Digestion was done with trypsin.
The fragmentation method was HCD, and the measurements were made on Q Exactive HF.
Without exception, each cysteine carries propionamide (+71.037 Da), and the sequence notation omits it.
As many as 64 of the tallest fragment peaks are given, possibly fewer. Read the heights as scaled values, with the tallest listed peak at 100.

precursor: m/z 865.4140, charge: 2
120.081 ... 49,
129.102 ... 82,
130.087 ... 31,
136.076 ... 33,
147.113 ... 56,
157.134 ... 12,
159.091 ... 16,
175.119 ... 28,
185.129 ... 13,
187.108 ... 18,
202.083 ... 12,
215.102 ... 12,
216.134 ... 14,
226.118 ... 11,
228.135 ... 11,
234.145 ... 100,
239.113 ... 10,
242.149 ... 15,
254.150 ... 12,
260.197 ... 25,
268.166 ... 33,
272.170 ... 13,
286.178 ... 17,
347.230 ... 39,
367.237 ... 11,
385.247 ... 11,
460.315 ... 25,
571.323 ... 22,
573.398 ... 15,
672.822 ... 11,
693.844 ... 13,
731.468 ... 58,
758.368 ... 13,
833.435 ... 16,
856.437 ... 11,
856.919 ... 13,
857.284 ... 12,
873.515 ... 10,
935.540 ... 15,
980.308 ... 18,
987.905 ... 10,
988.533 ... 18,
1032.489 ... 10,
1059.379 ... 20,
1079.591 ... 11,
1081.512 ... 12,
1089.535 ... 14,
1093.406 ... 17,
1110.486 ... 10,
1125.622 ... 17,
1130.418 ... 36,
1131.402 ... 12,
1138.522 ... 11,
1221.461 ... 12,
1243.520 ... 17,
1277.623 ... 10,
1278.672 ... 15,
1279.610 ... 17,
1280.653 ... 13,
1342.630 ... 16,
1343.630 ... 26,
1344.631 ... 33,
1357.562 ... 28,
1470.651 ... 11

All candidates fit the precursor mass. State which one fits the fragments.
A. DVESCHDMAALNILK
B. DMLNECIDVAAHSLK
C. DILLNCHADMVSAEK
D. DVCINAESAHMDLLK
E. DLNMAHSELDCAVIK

DVESCHDMAALNILK, option A. The counts of b and y ions that match are 13 for A, 4 for B, 1 for C, 6 for D and 3 for E.

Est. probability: 99%
Matched peaks: y1-H2O+ at 129.10 | y1-NH3+ at 130.09 | y1+ at 147.11 | a2+ at 187.11 | b2+ at 215.10 | y2+ at 260.20 | y12++ at 693.84 | y13++ at 758.37 | precursor-NH3++ at 856.92 | y8+ at 873.52 | y9+ at 988.53 | b9+ at 1059.38 | y10+ at 1125.62 | b10+ at 1130.42 | b11+ at 1243.52 | b12+ at 1357.56 | b13+ at 1470.65